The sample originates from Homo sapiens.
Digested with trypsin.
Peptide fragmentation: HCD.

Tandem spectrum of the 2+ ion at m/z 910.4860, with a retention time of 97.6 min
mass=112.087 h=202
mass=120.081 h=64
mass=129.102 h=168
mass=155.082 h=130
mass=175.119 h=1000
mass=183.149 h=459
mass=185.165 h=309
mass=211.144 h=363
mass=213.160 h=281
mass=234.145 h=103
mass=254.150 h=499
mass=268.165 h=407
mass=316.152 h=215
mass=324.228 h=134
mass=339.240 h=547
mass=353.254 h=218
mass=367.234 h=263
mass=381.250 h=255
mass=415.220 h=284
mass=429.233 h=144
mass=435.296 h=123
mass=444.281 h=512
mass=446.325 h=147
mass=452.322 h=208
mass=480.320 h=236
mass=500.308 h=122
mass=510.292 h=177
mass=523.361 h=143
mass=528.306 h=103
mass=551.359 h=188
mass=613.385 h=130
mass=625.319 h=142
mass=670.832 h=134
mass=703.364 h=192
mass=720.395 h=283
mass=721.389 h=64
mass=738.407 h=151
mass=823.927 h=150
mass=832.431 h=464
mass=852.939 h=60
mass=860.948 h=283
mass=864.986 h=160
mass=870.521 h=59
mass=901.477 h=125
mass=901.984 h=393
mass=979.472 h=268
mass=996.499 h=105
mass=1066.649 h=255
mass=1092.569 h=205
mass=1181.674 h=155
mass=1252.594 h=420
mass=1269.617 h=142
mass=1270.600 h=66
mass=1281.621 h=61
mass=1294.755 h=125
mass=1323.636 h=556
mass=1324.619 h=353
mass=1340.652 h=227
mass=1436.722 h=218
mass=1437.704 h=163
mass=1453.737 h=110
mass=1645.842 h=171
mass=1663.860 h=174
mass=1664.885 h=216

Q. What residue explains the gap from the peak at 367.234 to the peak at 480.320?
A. The residue matching the gap of 113.086 is leucine or isoleucine (L/I), residue mass 113.084.

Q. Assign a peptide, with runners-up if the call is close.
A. VGPLLAC[Carbamidomethyl]LFENQFRR
Match confidence: near certain, 99%

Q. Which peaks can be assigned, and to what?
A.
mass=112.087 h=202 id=imm. R-NH3
mass=120.081 h=64 id=imm. F
mass=129.102 h=168 id=a2
mass=155.082 h=130 id=int(GP)
mass=175.119 h=1000 id=y1
mass=183.149 h=459 id=int(PL-CO)
mass=185.165 h=309 id=unassigned
mass=211.144 h=363 id=int(PL)
mass=213.160 h=281 id=unassigned
mass=234.145 h=103 id=unassigned
mass=254.150 h=499 id=b3
mass=268.165 h=407 id=int(GPL)
mass=316.152 h=215 id=unassigned
mass=324.228 h=134 id=int(PLL)
mass=339.240 h=547 id=a4
mass=353.254 h=218 id=unassigned
mass=367.234 h=263 id=b4
mass=381.250 h=255 id=int(GPLL)
mass=415.220 h=284 id=unassigned
mass=429.233 h=144 id=unassigned
mass=435.296 h=123 id=unassigned
mass=444.281 h=512 id=unassigned
mass=446.325 h=147 id=unassigned
mass=452.322 h=208 id=a5
mass=480.320 h=236 id=b5
mass=500.308 h=122 id=unassigned
mass=510.292 h=177 id=unassigned
mass=523.361 h=143 id=a6
mass=528.306 h=103 id=unassigned
mass=551.359 h=188 id=b6
mass=613.385 h=130 id=unassigned
mass=625.319 h=142 id=unassigned
mass=670.832 h=134 id=y10(2+)
mass=703.364 h=192 id=y5-NH3
mass=720.395 h=283 id=y5
mass=721.389 h=64 id=unassigned
mass=738.407 h=151 id=unassigned
mass=823.927 h=150 id=y13-NH3(2+)
mass=832.431 h=464 id=y13(2+)
mass=852.939 h=60 id=unassigned
mass=860.948 h=283 id=y14(2+)
mass=864.986 h=160 id=unassigned
mass=870.521 h=59 id=unassigned
mass=901.477 h=125 id=p-H2O(2+)
mass=901.984 h=393 id=p-NH3(2+)
mass=979.472 h=268 id=y7-NH3
mass=996.499 h=105 id=y7
mass=1066.649 h=255 id=unassigned
mass=1092.569 h=205 id=y8-NH3
mass=1181.674 h=155 id=unassigned
mass=1252.594 h=420 id=y9-NH3
mass=1269.617 h=142 id=y9
mass=1270.600 h=66 id=unassigned
mass=1281.621 h=61 id=unassigned
mass=1294.755 h=125 id=unassigned
mass=1323.636 h=556 id=y10-NH3
mass=1324.619 h=353 id=unassigned
mass=1340.652 h=227 id=y10
mass=1436.722 h=218 id=y11-NH3
mass=1437.704 h=163 id=unassigned
mass=1453.737 h=110 id=y11
mass=1645.842 h=171 id=b14
mass=1663.860 h=174 id=y13
mass=1664.885 h=216 id=unassigned

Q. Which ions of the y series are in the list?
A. y1, y5, y7, y9, y10, y11, y13 and y14.

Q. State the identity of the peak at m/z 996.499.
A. Identity of m/z 996.499: y7 - the last 7 residues (FENQFRR), charge 1+.